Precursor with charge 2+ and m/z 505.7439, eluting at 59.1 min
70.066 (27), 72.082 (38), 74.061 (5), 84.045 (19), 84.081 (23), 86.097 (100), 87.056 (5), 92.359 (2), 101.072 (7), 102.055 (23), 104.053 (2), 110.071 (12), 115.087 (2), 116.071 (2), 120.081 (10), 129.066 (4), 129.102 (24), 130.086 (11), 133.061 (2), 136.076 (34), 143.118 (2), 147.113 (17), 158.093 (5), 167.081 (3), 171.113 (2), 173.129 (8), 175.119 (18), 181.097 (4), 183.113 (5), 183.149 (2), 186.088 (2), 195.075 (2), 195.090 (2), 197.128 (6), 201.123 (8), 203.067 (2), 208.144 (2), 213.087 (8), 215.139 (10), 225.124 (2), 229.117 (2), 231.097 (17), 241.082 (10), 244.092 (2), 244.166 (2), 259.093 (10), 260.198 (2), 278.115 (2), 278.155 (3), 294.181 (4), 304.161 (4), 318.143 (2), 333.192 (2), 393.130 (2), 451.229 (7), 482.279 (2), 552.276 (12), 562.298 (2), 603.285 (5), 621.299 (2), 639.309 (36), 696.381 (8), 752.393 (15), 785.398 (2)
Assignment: EEISTFER
Certainty: 99%
Formula: C43H67N11O17
Intensity explained: 51%
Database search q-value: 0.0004
Measured neutral mass: 1009.473 Da
Residues whose order the peaks leave open: none
Interpreted peaks: 74.061 is immonium T, 84.045 is immonium E-H2O, 86.097 is immonium L/I, 102.055 is a1, 120.081 is immonium F, 158.093 is y1-NH3, 173.129 is int(IS-CO), 175.119 is y1, 183.113 is int(IS-H2O), 201.123 is int(IS), 231.097 is a2, 241.082 is b2-H2O, 259.093 is b2, 304.161 is y2, 451.229 is y3, 552.276 is y4, 621.299 is y5-H2O, 639.309 is y5, 752.393 is y6

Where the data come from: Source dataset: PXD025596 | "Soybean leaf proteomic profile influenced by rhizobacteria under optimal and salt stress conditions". Species of origin: Glycine max. Recorded for this sample: material: leaf; setting: growth chamber, vermiculite; time: 28 days after planting. Digestion of the proteins employed trypsin. Acquisition was done on Q Exactive HF.